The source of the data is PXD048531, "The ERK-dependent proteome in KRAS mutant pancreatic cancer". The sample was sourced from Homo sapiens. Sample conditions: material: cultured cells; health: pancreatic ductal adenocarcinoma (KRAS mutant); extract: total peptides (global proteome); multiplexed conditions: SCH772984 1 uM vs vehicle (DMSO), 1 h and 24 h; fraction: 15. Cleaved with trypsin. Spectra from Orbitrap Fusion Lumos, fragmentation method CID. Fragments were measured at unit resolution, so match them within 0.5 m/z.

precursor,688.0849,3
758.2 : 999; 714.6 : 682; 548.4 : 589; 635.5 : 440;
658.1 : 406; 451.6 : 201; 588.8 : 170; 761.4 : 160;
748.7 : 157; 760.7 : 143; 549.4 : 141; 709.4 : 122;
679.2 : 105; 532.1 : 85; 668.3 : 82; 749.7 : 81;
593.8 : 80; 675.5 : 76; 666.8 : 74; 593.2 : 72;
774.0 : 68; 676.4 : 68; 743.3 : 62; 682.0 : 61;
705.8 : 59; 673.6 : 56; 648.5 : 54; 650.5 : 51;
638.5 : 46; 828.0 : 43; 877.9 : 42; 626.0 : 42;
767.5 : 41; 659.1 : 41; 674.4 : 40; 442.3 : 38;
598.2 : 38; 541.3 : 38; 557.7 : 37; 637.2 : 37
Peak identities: 451.6 y1; 548.4 y2; 635.5 y3; 748.7 y4; 532.1 y8 2+; 588.8 y9 2+; 658.1 b10 2+; 714.6 b11 2+; 758.2 b12 2+; 549.4 y2 isotope; 749.7 y4 isotope
Call: (+304.21)-LILDQLGGAEISPK(+304.21)
Confidence in the match: 99%
Modified residues: a TMTpro tag on the N-terminus and a TMTpro tag on K14
Molecular formula: C81[13C]14H162N18[15N]4O27
Monoisotopic mass: 2061.2331 Da
Mass error: -0.1 ppm
Intensity explained: 68%
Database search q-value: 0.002
Source protein: Lysosomal-trafficking regulator (LYST, Q99698)
Residues: 618-631
Organism: Homo sapiens
Neutral mass: 2061.233 Da
Residues the ladder does not order: L1-Q5, G7-E10